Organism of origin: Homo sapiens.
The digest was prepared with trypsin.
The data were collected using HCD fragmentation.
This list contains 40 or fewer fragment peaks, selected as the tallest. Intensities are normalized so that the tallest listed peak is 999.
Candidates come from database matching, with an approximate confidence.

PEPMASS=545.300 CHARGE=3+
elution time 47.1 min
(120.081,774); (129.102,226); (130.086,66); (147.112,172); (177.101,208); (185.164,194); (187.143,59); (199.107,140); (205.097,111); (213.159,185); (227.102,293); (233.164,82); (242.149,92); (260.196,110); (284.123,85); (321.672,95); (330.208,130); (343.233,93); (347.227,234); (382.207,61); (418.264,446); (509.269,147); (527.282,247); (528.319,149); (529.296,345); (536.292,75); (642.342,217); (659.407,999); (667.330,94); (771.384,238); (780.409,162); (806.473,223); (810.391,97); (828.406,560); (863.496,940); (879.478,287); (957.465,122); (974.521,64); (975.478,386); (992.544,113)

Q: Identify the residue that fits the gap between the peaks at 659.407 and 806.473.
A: Here the gap is 147.066, a match for phenylalanine (F) with its residue mass of 147.068.

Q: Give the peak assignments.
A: 147.112 y1+, 260.196 y2+, 347.227 y3+, 418.264 y4+, 659.407 y6+, 330.208 y6++, 806.473 y7+, 863.496 y8+, 992.544 y9+, 343.233 b3+, 642.342 b6+, 321.672 b6++, 771.384 b7+, 828.406 b8+, 975.478 b9+, 129.102 y1-H2O+, 130.086 y1-NH3+, 529.296 y5-NH3+, 974.521 y9-H2O+, 536.292 y10-H2O++, 527.282 b5-H2O+, 810.391 b8-H2O+, 957.465 b9-H2O+, 177.101 int. GF-CO, 199.107 int. PE-CO, 205.097 int. GF, 227.102 int. PE, 242.149 int. LQ, 284.123 int. PEG, 120.081 immonium F

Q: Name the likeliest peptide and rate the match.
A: KTISDPEGFLQASLK (prob. 0.90)

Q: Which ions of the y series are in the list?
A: y1, y2, y3, y4, y6, y7, y8 and y9.